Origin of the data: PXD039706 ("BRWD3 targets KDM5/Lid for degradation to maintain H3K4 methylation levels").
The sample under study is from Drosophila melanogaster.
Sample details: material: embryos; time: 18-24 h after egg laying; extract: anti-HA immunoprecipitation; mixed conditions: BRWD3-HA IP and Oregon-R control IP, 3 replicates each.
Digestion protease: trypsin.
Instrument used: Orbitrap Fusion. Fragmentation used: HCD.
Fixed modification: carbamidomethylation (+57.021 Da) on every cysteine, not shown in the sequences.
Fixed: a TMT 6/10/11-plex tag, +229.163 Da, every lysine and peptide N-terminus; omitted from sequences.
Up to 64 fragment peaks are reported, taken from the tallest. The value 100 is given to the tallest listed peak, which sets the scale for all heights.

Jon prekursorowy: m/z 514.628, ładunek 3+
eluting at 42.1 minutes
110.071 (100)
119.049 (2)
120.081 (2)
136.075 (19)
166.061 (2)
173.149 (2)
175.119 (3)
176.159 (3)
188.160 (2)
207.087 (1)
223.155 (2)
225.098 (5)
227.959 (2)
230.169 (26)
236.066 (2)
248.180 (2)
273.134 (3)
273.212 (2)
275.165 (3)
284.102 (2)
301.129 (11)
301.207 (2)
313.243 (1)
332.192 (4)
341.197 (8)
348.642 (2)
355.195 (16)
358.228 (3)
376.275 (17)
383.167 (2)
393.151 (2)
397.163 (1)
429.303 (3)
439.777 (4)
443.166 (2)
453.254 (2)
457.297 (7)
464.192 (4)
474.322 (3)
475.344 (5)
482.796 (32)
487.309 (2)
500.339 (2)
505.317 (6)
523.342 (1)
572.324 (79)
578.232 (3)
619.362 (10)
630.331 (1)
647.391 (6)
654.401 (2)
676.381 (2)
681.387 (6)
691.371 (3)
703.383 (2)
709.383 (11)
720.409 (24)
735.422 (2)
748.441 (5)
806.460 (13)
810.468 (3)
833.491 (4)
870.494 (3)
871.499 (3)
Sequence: AGVDHITNEK 99%
PTMs: only the fixed ones
Chemical formula: C61[13C]8H114N16[15N]2O21
Calculated monoisotopic mass: 1540.8615 Da
Explained intensity: 64%
Backbone bonds with an ion: 9 of 9
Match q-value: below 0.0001
Residues the ladder does not order: none
Explained peaks: 110.07 (immonium H), 230.17 (whole tag), 273.21 (a1+), 301.21 (b1+), 355.20 (b5++), 358.23 (b2+), 376.28 (y1+), 429.30 (a3+), 453.25 (b7-H2O++), 457.30 (b3+), 487.31 (y2-H2O+), 505.32 (y2+), 572.32 (b4+), 619.36 (y3+), 681.39 (a5+), 691.37 (b5-H2O+), 703.38 (y4-NH3+), 709.38 (b5+), 720.41 (y4+), 833.49 (y5+)